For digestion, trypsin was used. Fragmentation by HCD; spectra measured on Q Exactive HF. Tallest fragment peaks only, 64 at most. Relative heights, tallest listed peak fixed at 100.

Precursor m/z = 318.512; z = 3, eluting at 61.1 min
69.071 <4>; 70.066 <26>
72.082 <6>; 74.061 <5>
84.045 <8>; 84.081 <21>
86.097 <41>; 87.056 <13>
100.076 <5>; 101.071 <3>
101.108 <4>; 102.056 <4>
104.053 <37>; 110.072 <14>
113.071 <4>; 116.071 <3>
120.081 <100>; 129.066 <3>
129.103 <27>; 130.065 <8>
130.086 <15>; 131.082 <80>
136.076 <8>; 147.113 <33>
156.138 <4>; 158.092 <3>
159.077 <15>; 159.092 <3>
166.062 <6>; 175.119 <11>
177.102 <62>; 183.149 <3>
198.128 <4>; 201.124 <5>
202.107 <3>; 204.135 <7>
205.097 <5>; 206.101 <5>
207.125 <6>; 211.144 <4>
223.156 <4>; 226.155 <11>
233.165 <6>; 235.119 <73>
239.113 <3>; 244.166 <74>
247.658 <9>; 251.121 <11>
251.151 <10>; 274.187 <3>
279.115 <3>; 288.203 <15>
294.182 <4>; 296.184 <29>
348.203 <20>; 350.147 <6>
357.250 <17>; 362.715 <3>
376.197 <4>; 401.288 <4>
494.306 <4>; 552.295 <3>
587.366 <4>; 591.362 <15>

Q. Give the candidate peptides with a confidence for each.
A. SAGFPHLPK - near certain, 99%

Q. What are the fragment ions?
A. y1 at 147.113 | y1^2 at 74.061 | y2 at 244.166 | y3 at 357.250 | y4 at 494.306 | y4^2 at 247.658 | y5 at 591.362 | y5^2 at 296.184 | b2 at 159.077 | y1-18 at 129.103 | y1-17 at 130.086 | y2-18 at 226.155 | a2 at 131.082 | internal AG-28 at 101.071 | internal AG at 129.066 | internal GF-28 at 177.102 | internal LP-28 at 183.149 | internal GF at 205.097 | internal PH-28 at 207.125 | internal LP at 211.144 | internal HL-28 at 223.156 | internal PH at 235.119 | internal HL at 251.151 | internal PHL at 348.203 | imm P at 70.066 | imm K-17 at 84.081 | imm L/I at 86.097 | imm K at 101.108 | imm H at 110.072 | imm F at 120.081

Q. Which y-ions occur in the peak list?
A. y1, y2, y3, y4 and y5.